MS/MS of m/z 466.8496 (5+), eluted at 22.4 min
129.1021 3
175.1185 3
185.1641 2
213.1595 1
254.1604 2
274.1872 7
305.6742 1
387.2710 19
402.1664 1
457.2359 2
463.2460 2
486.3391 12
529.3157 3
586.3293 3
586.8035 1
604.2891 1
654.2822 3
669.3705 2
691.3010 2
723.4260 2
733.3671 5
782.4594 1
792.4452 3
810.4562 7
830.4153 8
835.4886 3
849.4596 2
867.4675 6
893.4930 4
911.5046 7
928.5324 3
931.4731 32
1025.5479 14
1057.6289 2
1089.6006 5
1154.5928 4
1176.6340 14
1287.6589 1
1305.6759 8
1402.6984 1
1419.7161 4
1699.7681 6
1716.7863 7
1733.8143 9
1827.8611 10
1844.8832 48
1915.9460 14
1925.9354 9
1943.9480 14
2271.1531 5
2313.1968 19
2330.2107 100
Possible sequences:
#1 RPREALSTNECKARRAASAATA - probable
Mods: none
Elemental formula: C93H164N36O32S
Precursor mass error: +3.6 ppm
Backbone bonds with an ion: 7 of 21
Protein: Alkyldihydroxyacetonephosphate synthase, peroxisomal (AGPS, O00116)
Position in protein: 48-69
Organism: Homo sapiens
Neutral mass: 2329.212 Da
Order not fixed by the main ion series: R1-P2, R3-A5, C11-A22
Assigned peaks: 254.1604 (b2), 305.6742 (b5 2+), 463.2460 (prec-H2O 5+), 723.4260 (b6), 782.4594 (a7), 792.4452 (b7-H2O), 810.4562 (b7), 893.4930 (b8-H2O), 911.5046 (b8), 1025.5479 (b9), 1154.5928 (b10), 1176.6340 (y12), 1287.6589 (y13-H2O), 1305.6759 (y13), 1402.6984 (y14-NH3), 1419.7161 (y14), 2330.2107 (prec)

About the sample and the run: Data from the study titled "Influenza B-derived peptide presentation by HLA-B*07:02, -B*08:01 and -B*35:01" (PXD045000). Species: Homo sapiens. Sample conditions: strain: C1R.B*07:02; material: B-lymphoblastoid cells; genotype: transfected with HLA-B*07:02; treatment: uninfected; extract: HLA class I peptides immunopurified with W6/32 antibody; fraction: pool 7. There was no protease digestion in this experiment. Data were collected on Q Exactive.